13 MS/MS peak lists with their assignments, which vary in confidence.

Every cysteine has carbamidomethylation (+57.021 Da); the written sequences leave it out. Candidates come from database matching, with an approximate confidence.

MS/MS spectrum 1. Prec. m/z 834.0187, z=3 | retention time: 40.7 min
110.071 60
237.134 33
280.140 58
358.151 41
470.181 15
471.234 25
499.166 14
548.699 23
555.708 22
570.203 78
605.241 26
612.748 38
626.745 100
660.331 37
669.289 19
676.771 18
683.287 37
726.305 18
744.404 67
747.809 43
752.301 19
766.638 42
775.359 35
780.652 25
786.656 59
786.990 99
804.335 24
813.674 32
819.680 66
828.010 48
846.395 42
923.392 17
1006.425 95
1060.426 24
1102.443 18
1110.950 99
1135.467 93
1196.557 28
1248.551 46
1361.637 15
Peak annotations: 626.745 (b10++); 786.990 (y20+++ 13C); 1110.950 (y19++); 1006.425 (y9); 1135.467 (y10); 570.203 (b9++); 110.071 (immonium H); 786.656 (y20+++); 280.140 (b2); 828.010 (prec-H2O+++); 1248.551 (y11); 747.809 (b12++); 846.395 (y8); 660.331 (y6); 683.287 (b11++); 775.359 (y7); 1060.426 (y18++); 1102.443 (y19-NH3++); 1361.637 (y12)
Leading candidate: [Carbamyl]-VHTECCHGDLLECADDRADLA [strong]
Source protein: Albumin (ALB, P02768)

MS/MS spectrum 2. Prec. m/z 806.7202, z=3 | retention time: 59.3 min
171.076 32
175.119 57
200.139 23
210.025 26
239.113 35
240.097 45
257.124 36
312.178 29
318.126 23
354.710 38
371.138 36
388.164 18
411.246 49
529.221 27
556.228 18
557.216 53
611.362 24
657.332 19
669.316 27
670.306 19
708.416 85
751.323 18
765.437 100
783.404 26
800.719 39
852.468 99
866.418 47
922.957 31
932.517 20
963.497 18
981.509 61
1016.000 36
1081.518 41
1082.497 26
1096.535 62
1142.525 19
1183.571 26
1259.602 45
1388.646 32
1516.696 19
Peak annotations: 765.437 (y7); 852.468 (y8); 708.416 (y6); 1096.535 (y10); 981.509 (y9); 175.119 (y1); 557.216 (b4-NH3); 411.246 (y3); 866.418 (y15++); 240.097 (b2-NH3); 1259.602 (y11); 1081.518 (y18++); 800.719 (prec-H2O+++); 354.710 (y6++); 1016.000 (y17++); 371.138 (b3-NH3); 257.124 (b2); 239.113 (b2-H2O); 1388.646 (y12); 922.957 (y16++); 312.178 (y2); 669.316 (b5-H2O); 611.362 (y5); 318.126 (internal MW); 1142.525 (b9-NH3); 670.306 (b5-NH3); 1516.696 (y13); 556.228 (b4-H2O); 963.497 (y9-H2O); 388.164 (b3)
Leading candidate: QQMWISKQEYDESGPSIVHR [very strong]

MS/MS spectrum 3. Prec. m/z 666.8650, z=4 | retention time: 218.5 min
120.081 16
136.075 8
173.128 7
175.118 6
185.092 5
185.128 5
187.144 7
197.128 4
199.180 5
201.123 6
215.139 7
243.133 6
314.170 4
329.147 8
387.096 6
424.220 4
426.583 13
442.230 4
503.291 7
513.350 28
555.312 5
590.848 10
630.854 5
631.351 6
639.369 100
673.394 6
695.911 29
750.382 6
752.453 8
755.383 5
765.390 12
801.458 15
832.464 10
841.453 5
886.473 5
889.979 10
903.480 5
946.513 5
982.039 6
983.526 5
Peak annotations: 639.369 (y11++); 695.911 (y12++); 513.350 (y4); 426.583 (y11+++); 590.848 (y10++); 832.464 (y14++); 889.979 (y15++); 752.453 (y13++); 329.147 (b4-H2O); 187.144 (internal TL-CO); 215.139 (internal TL); 982.039 (y17++); 175.118 (y1); 243.133 (internal LE); 631.351 (y16+++); 185.128 (internal AL); 630.854 (y11-NH3++); 555.312 (y14+++); 946.513 (y16++); 755.383 (b8-H2O); 314.170 (internal LEA); 442.230 (b5-H2O); 197.128 (internal TL-H2O)
Leading candidate: SGTTLLEALDCILPPTRPTDKPLR [strong]

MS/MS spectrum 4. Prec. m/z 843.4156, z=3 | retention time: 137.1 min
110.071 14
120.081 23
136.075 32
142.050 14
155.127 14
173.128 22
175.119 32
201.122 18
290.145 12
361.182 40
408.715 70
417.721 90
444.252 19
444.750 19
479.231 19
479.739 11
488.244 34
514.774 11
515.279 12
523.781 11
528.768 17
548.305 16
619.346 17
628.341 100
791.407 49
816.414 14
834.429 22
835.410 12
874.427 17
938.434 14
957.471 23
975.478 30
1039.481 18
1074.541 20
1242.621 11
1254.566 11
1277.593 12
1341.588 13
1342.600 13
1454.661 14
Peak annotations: 628.341 (y6); 791.407 (y7); 361.182 (y3); 136.075 (immonium Y); 175.119 (y1); 1039.481 (y9); 938.434 (y8); 1342.600 (y13 13C); 1341.588 (y13); 290.145 (y2); 479.739 (b8-NH3++); 1254.566 (y12)
Leading candidate: RKDLYANNVLSGGTTM[Oxidation]YPGIADR [strong]

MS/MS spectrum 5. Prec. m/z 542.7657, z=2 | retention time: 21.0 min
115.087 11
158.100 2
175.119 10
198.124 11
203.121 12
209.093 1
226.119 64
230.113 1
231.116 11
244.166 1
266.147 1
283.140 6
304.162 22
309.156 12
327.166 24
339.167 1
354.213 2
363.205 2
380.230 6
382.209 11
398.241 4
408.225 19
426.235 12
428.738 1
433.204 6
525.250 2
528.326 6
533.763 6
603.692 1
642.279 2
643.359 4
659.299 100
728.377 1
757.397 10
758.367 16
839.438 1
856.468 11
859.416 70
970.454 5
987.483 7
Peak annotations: 659.299 (y5); 859.416 (y7); 226.119 (b2); 327.166 (b3); 304.162 (y2); 408.225 (b4-H2O); 758.367 (y6); 426.235 (b4); 309.156 (b3-H2O); 198.124 (a2); 175.119 (y1); 987.483 (y8); 533.763 (prec-H2O++); 433.204 (y3); 970.454 (y8-NH3); 398.241 (a4); 642.279 (y5-NH3); 230.113 (internal QT); 209.093 (b2-NH3)
Leading candidate: PQTVPEEER [very strong]
Source protein: E3 ubiquitin-protein ligase listerin (LTN1, O94822)

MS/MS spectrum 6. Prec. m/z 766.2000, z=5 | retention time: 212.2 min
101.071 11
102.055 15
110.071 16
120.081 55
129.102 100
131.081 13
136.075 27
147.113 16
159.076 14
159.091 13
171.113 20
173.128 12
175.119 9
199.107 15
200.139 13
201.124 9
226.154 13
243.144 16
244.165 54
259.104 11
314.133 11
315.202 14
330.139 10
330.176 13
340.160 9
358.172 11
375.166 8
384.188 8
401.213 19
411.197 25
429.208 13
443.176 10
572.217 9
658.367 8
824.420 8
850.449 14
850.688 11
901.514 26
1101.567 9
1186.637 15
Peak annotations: 129.102 (y1-H2O); 244.165 (y2); 136.075 (immonium Y); 901.514 (y8); 411.197 (b6-H2O); 401.213 (a6); 147.113 (y1); 1186.637 (y11); 102.055 (immonium E); 315.202 (y3); 159.076 (b2); 131.081 (a2); 429.208 (b6); 226.154 (y2-H2O); 358.172 (internal QATG); 314.133 (internal PTD); 101.071 (immonium Q); 259.104 (internal SGGG); 330.139 (b5); 443.176 (internal PTDE); 572.217 (internal PTDEE); 375.166 (internal PYN)
Leading candidate: ASGGGVPTDEEQATGLEREIMLAAKKGLDPYNVLAPK via the M+1 peak [weak]

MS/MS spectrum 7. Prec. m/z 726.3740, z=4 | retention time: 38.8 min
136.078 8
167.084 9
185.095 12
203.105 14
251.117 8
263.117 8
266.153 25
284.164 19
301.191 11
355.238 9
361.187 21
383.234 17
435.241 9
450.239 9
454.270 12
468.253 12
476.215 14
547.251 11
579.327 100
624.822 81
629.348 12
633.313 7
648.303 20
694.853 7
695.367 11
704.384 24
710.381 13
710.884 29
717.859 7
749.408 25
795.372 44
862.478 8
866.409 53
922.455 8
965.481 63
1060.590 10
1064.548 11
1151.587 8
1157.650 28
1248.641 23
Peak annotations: 624.822 (y12++); 965.481 (y9); 866.409 (y8); 795.372 (y7); 266.153 (internal PSV-H2O); 1248.641 (y12); 361.187 (y3); 648.303 (y6); 284.164 (internal PSV); 383.234 (internal PSVV); 476.215 (y4); 203.105 (internal TT); 454.270 (internal PSVVA); 185.095 (internal PS); 547.251 (y5); 1064.548 (y10); 167.084 (internal PS-H2O); 1151.587 (y11)
Leading candidate: GKQAKVLENAEGARTTPSVVAFTADGER [strong]
Source protein: Stress-70 protein, mitochondrial (HSPA9, P38646)

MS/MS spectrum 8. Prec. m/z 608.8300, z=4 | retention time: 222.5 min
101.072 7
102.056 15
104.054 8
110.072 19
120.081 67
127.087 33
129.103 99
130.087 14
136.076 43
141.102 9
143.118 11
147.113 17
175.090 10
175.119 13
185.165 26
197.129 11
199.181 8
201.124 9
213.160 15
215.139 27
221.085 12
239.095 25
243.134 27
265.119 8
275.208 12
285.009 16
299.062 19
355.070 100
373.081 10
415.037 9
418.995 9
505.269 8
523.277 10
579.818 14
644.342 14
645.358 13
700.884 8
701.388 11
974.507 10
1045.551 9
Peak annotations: 129.103 (y1-H2O); 136.076 (immonium Y); 185.165 (a2); 147.113 (y1); 102.056 (immonium E); 213.160 (b2); 644.342 (y12++); 130.087 (y1-NH3); 579.818 (y11++); 275.208 (y2); 701.388 (b6-H2O); 974.507 (y9); 523.277 (y10++); 1045.551 (y10); 700.884 (y13++); 505.269 (b4)
Leading candidate: VLEYLTAEILELAGN[Deamidated]AARDNKK [weak] or VLEYLTAEILELAGNAARDN[Deamidated]KK [weak]

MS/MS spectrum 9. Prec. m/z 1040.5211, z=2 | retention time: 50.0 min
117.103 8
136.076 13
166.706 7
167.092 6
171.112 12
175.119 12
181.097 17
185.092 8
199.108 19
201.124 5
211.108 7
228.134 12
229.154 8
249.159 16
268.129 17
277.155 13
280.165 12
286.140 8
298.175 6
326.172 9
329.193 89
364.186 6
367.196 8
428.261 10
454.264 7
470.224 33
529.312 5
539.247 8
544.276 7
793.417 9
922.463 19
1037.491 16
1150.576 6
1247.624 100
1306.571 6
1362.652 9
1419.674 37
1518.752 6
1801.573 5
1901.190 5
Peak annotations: 1247.624 (y11); 329.193 (y3); 1419.674 (y13); 470.224 (internal PTVGD); 199.108 (internal PT); 922.463 (y8); 181.097 (internal PT-H2O); 268.129 (internal SPT-H2O); 1037.491 (y9); 249.159 (a2); 136.076 (immonium Y); 277.155 (b2); 171.112 (internal PT-CO); 280.165 (internal PTV-H2O); 175.119 (y1); 428.261 (y4); 1362.652 (y12); 326.172 (internal DPI); 793.417 (y7); 185.092 (internal SP); 286.140 (internal SPT); 544.276 (b5-H2O); 1518.752 (y14); 364.186 (b3); 1150.576 (y10); 298.175 (internal PTV); 529.312 (y5); 201.124 (internal TV)
Leading candidate: IYSPTVGDPIDEYTTVPGR [very strong]
Source protein: Collagen alpha-1(XII) chain (COL12A1, Q99715)

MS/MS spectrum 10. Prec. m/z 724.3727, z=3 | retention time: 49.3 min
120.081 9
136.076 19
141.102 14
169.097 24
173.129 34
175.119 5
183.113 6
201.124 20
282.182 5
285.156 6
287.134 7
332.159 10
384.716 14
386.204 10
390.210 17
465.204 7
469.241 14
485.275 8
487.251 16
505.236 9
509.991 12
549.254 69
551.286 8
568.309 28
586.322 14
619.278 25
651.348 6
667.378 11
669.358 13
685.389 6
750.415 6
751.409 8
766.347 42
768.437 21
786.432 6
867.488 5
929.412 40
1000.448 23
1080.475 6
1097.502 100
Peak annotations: 1097.502 (y9); 549.254 (y9++); 766.347 (y6); 929.412 (y7); 173.129 (internal VT-CO); 619.278 (y5); 169.097 (internal PA); 1000.448 (y8); 201.124 (internal VT); 136.076 (immonium Y); 390.210 (y3); 586.322 (b11++); 141.102 (internal PA-CO); 332.159 (internal PAY); 386.204 (internal VTNA); 505.236 (y4); 120.081 (immonium F); 287.134 (internal TNA); 183.113 (internal VT-H2O); 1080.475 (y9-NH3); 285.156 (internal NAV); 175.119 (y1)
Leading candidate: [Acetyl]-HPVTNAVITVPAYFNDSQR [strong]
Source protein: Heat shock 70 kDa protein 1-like (HSPA1L, P34931)

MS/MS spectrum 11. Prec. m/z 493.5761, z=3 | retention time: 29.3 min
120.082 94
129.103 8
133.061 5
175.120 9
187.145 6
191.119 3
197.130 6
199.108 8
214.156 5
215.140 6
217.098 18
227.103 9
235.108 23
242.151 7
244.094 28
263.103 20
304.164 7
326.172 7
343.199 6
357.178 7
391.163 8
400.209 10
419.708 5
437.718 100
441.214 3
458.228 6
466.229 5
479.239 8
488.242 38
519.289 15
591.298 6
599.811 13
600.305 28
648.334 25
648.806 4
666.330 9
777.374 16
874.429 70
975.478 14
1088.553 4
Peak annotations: 437.718 (y7++); 120.082 (immonium F); 874.429 (y7); 488.242 (y8++); 244.094 (internal DQ); 600.305 (y10-NH3++); 648.334 (y5); 235.108 (a2); 263.103 (b2); 777.374 (y6); 519.289 (y4); 975.478 (y8); 599.811 (y10-H2O++); 175.120 (y1); 227.103 (internal PE); 666.330 (y11++); 391.163 (b3); 479.239 (y8-H2O++); 199.108 (internal TP); 357.178 (internal DQL); 242.151 (internal QL); 304.164 (y2); 215.140 (internal LT); 343.199 (internal QLT); 458.228 (internal DQLT); 187.145 (internal LT-CO); 197.130 (internal LT-H2O); 214.156 (internal QL-CO); 1088.553 (y9)
Leading candidate: FDQLTPEESKER [very strong]
Source protein: Calumenin (CALU, O43852)

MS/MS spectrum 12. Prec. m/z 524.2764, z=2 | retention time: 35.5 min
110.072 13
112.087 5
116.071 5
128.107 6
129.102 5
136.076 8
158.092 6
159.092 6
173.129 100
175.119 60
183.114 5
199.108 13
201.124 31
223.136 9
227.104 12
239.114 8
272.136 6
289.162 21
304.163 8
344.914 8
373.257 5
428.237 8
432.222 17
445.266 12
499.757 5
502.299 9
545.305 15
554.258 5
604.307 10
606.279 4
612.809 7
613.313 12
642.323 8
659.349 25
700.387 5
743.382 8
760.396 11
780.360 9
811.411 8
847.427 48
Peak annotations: 173.129 (a2); 175.119 (y1); 847.427 (y7); 201.124 (b2); 659.349 (y5); 432.222 (y3); 545.305 (y4); 760.396 (y6); 304.163 (y2); 642.323 (y5-NH3); 158.092 (y1-NH3); 183.114 (b2-H2O); 112.087 (immonium R-NH3)
Leading candidate: SLSTNLQER [very strong]
Source protein: Interferon alpha-1/13 (IFNA1, P01562)

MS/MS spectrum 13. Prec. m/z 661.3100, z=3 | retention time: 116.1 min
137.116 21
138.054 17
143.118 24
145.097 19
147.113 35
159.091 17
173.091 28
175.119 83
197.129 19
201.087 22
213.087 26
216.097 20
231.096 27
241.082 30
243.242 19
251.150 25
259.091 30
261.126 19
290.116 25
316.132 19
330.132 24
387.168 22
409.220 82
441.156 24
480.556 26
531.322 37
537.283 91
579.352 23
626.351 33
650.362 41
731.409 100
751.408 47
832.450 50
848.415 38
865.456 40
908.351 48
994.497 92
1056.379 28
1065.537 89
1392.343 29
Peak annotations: 994.497 (y8); 537.283 (y4); 1065.537 (y9); 175.119 (y1); 409.220 (y3); 751.408 (y6); 650.362 (y5); 865.456 (y7); 241.082 (internal EE-H2O); 259.091 (internal EE); 173.091 (internal EA-CO); 231.096 (internal EE-CO); 330.132 (internal EEA); 201.087 (internal EA); 216.097 (internal NT)
Leading candidate: EMLQ[Deamidated]REEAENTLQSFR [moderate] or EMLQREEAENTLQSFR via the M+1 peak [very weak]
Source protein: Vimentin (VIM, P08670)

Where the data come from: The sample was prepared from Homo sapiens. Fragmentation: HCD.